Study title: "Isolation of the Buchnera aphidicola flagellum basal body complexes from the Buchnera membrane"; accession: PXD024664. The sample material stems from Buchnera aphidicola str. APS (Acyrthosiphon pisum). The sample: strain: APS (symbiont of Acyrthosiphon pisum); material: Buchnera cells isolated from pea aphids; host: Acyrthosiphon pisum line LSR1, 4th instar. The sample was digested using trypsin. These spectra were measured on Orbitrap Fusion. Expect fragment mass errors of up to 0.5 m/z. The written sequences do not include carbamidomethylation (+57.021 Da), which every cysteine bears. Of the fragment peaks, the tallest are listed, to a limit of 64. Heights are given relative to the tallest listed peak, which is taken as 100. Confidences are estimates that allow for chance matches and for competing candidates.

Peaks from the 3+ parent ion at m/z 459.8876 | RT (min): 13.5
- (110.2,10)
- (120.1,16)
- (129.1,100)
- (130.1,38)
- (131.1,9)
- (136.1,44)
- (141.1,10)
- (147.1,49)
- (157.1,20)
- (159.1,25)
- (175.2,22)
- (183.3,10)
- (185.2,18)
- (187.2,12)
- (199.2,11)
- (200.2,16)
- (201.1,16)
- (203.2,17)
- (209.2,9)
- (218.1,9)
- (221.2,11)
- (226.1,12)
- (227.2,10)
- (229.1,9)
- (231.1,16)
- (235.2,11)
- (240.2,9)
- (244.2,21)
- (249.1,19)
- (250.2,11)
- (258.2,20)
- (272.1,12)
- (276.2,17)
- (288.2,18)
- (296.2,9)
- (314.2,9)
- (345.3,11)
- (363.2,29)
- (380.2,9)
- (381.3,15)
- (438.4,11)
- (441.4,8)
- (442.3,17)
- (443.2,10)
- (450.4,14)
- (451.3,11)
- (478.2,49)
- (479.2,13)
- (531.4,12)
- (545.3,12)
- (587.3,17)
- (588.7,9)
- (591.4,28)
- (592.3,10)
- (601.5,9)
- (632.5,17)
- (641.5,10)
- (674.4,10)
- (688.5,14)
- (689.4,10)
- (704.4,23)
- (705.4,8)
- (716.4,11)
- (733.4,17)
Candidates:
#1 NSDNDKLIDSEK	confident
Mods: none; Mass error: -0.7 ppm; Intensity explained: 35%; Cleavages seen: 9 of 11; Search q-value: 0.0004; Source protein: Flagellar motor switch protein FliN (fliN, P57183); Location: 7-18; Measured neutral mass: 1376.641 Da; Residues the ladder does not order: N4-K6
Peak labels:
- (110.2,10) = none
- (120.1,16) = none
- (129.1,100) = y(1)-H2O
- (130.1,38) = none
- (131.1,9) = none
- (136.1,44) = none
- (141.1,10) = none
- (147.1,49) = y(1)
- (157.1,20) = none
- (159.1,25) = none
- (175.2,22) = none
- (183.3,10) = none
- (185.2,18) = none
- (187.2,12) = none
- (199.2,11) = none
- (200.2,16) = none
- (201.1,16) = none
- (203.2,17) = none
- (209.2,9) = none
- (218.1,9) = none
- (221.2,11) = none
- (226.1,12) = none
- (227.2,10) = none
- (229.1,9) = none
- (231.1,16) = none
- (235.2,11) = none
- (240.2,9) = none
- (244.2,21) = none
- (249.1,19) = none
- (250.2,11) = none
- (258.2,20) = y(2)-H2O
- (272.1,12) = none
- (276.2,17) = y(2)
- (288.2,18) = none
- (296.2,9) = none
- (314.2,9) = none
- (345.3,11) = none
- (363.2,29) = y(3)
- (380.2,9) = none
- (381.3,15) = none
- (438.4,11) = none
- (441.4,8) = none
- (442.3,17) = none
- (443.2,10) = none
- (450.4,14) = none
- (451.3,11) = none
- (478.2,49) = y(4)
- (479.2,13) = y(4)+i
- (531.4,12) = y(9)(2+)
- (545.3,12) = none
- (587.3,17) = none
- (588.7,9) = y(10)(2+)
- (591.4,28) = y(5)
- (592.3,10) = y(5)+i
- (601.5,9) = none
- (632.5,17) = y(11)(2+)
- (641.5,10) = none
- (674.4,10) = none
- (688.5,14) = none
- (689.4,10) = none
- (704.4,23) = y(6)
- (705.4,8) = y(6)+i
- (716.4,11) = none
- (733.4,17) = none